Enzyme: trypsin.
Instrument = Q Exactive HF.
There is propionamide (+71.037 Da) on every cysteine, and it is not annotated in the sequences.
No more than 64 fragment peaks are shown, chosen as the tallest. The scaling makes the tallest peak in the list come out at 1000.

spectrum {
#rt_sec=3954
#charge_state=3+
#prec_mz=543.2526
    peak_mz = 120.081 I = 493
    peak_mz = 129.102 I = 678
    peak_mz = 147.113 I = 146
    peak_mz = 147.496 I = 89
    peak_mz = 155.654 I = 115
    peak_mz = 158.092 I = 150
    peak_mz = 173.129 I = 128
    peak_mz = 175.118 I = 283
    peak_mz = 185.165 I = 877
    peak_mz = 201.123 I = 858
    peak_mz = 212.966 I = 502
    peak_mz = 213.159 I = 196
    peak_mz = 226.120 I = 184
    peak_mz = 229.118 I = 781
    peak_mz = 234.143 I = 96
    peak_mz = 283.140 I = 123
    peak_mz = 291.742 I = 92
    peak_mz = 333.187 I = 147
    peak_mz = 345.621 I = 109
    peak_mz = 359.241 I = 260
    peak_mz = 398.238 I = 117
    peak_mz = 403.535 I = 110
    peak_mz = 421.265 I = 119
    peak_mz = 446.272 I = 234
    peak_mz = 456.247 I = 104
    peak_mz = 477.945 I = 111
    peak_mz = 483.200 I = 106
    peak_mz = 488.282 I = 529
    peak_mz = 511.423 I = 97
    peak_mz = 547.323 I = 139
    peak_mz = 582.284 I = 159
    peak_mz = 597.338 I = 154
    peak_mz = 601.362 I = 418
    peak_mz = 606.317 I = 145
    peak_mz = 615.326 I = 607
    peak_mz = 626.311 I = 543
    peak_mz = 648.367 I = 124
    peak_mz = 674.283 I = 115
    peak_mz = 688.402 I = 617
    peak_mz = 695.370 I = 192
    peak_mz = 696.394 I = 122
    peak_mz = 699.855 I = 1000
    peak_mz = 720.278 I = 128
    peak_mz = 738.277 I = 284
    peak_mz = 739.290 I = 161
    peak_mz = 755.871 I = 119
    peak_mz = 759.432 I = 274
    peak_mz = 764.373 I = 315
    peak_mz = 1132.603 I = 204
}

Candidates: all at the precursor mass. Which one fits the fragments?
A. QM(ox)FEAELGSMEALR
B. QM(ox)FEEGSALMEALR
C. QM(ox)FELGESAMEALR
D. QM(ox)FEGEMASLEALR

(D)
Compare the matched b and y ions: 3 for A, 4 for B, 3 for C and 7 for D.

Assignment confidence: probable
Alternative assignments: QMFEGEM(ox)ASLEALR, outside chance
Interpreted peaks, assuming the first: 120.081 [F immonium], 158.092 [y1-NH3], 175.118 [y1], 359.241 [y3], 488.282 [y4], 601.362 [y5], 688.402 [y6], 720.278 [b6-H2O], 738.277 [b6], 759.432 [y7]